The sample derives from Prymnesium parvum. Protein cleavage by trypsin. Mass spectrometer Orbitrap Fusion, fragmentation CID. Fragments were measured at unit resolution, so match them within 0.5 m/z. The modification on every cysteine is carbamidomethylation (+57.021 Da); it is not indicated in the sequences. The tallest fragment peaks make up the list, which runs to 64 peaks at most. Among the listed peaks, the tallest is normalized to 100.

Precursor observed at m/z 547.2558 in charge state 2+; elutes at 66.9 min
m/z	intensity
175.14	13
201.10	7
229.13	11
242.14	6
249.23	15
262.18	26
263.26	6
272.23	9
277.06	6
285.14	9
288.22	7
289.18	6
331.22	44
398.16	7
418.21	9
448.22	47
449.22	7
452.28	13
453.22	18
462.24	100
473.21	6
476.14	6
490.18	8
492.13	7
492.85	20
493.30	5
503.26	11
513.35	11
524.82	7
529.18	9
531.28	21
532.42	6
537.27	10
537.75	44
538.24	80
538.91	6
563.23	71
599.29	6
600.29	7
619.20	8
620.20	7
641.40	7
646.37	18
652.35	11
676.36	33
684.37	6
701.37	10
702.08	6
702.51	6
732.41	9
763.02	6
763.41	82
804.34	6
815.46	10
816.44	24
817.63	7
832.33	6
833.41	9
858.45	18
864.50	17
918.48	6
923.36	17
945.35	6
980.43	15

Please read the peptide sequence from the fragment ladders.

In neutral form, the 2+ precursor at m/z 547.2558 has a mass of 1092.497 Da.

y ladder as read from the C-terminus, with water plus a proton (19.018) as the base:
y1 175.14: +156.12 = R
y2 262.18: +87.04 = S
y3 448.22: +186.04 = W
y4 563.23: +115.01 = D
y5 676.36: +113.13 = L/I
y6 763.41: +87.05 = S
y7 923.36: +159.95 = C(+57.02)
y8 980.43: +57.07 = G
From the final y ion to the whole peptide (MH+): 113.07 = L/I

b series from the N-terminal end, starting value H+ (1.007):
b(n) 331.22: +330.21 = an unresolved gap
b(n) 418.21: +86.99 = S
b(n) 531.28: +113.07 = L/I
b(n) 646.37: +115.09 = D
b(n) 832.33: +185.96 = W
Mass difference, last b ion to MH+ minus H2O: 243.16 = tentatively D + K/Q, or E + N, or G + W, or R + S, order unknown

We match the spectrum to LGCSLDWSR, calculated mass 1092.502 Da. The masses do not tell L from I, so that choice is not read from the ladders.

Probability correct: 0.99
Fragment assignments: 175.14: y1, 262.18: y2, 448.22: y3, 563.23: y4, 676.36: y5, 763.41: y6, 923.36: y7, 462.24: y7^2+, 980.43: y8, 331.22: b3, 418.21: b4, 531.28: b5, 646.37: b6, 832.33: b7, 453.22: y7-H2O^2+, 513.35: b5-H2O, 503.26: a5, 804.34: a7, 538.24: precursor-H2O^2+, 449.22: y3 isotope, 532.42: b5 isotope